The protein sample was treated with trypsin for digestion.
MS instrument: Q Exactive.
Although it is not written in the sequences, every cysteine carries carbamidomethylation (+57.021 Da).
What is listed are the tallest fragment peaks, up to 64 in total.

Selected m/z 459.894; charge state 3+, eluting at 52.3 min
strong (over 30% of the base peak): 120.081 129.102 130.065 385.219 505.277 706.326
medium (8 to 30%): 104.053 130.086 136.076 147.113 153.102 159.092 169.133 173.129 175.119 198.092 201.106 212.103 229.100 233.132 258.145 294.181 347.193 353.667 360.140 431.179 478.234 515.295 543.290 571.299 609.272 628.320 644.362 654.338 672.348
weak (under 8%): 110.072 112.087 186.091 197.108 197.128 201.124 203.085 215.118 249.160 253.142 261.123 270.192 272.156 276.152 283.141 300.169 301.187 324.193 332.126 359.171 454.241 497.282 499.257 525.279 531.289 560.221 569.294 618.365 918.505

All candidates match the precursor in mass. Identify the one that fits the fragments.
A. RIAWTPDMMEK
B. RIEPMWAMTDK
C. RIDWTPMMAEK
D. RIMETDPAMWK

Chosen: C (RIDWTPMMAEK). Counting the matched b and y ions gives 3 for A, 3 for B, 11 for C and 3 for D.

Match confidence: almost certain
Peak annotations:
385.22 → b3
129.10 → y1-18
706.33 → y6
571.30 → b4
147.11 → y1
353.67 → y6(2+)
478.23 → y4
609.27 → y5
159.09 → Imm-W
347.19 → y3
130.09 → y1-17
672.35 → b5
360.14 → int. PMM
258.15 → y2-18
104.05 → Imm-M
654.34 → b5-18
431.18 → int. PMMA
276.15 → y2
560.22 → int. PMMAE
270.19 → b2
112.09 → Imm-R-17
332.13 → int. MAE